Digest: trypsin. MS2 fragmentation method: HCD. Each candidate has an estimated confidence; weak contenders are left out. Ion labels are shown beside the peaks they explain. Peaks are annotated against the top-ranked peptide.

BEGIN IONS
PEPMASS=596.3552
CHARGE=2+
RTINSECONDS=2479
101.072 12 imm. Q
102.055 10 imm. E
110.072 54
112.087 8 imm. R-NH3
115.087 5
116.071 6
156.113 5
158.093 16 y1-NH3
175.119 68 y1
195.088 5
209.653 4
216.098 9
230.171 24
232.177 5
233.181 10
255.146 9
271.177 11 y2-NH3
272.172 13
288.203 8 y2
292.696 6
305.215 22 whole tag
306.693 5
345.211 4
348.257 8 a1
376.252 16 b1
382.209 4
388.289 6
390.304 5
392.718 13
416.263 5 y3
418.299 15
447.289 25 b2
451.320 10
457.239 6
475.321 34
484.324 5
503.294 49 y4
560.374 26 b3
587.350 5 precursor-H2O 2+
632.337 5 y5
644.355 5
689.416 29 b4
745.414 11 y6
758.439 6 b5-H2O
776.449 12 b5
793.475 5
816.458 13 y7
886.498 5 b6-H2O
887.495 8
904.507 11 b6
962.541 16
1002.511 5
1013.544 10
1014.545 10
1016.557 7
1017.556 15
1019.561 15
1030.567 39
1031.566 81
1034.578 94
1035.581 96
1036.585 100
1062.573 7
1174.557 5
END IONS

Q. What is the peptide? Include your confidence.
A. (+304.21)-AALESQLR, 0.99

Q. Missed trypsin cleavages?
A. No.

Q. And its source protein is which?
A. Citron Rho-interacting kinase (CIT, O14578, Homo sapiens), residues 898 to 905.

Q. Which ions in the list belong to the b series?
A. b1, b2, b3, b4, b5 and b6.

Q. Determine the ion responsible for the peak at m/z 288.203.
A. m/z 288.203 is y2: the last 2 residues (LR), charge 1+.